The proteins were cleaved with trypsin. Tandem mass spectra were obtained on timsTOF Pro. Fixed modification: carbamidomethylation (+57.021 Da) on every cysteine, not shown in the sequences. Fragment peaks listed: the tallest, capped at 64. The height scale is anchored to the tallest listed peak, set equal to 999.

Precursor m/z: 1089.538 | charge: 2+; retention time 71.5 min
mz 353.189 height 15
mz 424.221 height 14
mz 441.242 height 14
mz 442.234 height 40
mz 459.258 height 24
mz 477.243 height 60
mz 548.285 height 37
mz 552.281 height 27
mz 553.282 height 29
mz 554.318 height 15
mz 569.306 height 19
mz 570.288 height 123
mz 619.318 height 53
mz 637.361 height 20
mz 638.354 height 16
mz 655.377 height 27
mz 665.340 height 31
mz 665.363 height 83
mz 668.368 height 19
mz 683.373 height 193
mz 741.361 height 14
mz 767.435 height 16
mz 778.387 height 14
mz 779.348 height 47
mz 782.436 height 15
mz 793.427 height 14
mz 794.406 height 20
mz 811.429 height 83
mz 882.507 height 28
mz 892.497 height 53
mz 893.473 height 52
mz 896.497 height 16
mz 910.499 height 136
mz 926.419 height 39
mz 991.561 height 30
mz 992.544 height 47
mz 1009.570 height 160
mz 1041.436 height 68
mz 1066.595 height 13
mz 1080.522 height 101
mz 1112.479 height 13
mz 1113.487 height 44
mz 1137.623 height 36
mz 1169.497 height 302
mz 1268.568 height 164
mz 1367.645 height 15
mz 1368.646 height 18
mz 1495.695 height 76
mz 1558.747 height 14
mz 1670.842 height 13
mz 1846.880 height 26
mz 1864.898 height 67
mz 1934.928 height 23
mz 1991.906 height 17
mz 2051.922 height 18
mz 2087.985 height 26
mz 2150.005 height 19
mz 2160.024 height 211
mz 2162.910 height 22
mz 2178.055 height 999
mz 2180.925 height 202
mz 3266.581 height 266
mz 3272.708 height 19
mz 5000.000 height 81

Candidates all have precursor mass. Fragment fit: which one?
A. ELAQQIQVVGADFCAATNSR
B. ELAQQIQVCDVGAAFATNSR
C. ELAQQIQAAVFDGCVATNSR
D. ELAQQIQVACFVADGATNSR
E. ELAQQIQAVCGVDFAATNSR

The answer is A, ELAQQIQVVGADFCAATNSR.

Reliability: very strong
Peaks accounted for: parent = 2178.06, y(11) = 1169.50, b(6) = 683.37, y(12) = 1268.57, b(9) = 1009.57, b(8) = 910.50, b(5) = 570.29, parent-H2O++ = 1080.52, b(6)-H2O = 665.36, b(7) = 811.43, y(14) = 1495.70, y(9) = 1041.44, y(17) = 1864.90, y(4) = 477.24, y(6) = 619.32, b(8)-H2O = 892.50, b(8)-NH3 = 893.47, y(7) = 779.35, b(9)-NH3 = 992.54, b(4) = 442.23, y(8) = 926.42, y(5) = 548.29, b(11) = 1137.62, b(9)-H2O = 991.56, a(8) = 882.51, b(5)-H2O = 552.28, a(6) = 655.38, y(17)-H2O = 1846.88, b(7)-NH3 = 794.41, y(13) isotope = 1368.65, y(13) = 1367.65, b(4)-H2O = 424.22, b(7)-H2O = 793.43, y(10) = 1112.48, b(10) = 1066.60